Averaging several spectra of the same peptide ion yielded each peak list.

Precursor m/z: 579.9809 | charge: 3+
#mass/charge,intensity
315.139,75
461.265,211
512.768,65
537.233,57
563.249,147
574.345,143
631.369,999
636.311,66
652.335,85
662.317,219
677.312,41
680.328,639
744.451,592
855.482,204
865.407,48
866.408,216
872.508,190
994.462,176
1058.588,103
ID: VHAGDTVWQLGIGSGLK [strong]
Modified residues: none
Formula: C78H124N22O23
Matched intensity: 94%
Backbone bonds with an ion: 6 of 16
Fragment assignments:
- 315.139: WQ internal
- 461.265: y5
- 563.249: b6-H2O
- 574.345: y6
- 631.369: y7
- 652.335: a7
- 662.317: b7-H2O
- 680.328: b7
- 744.451: y8
- 855.482: y9-NH3
- 866.408: b8
- 872.508: y9
- 994.462: b9
- 1058.588: y10

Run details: The sample is from Zea mays. Fragmentation used: CID.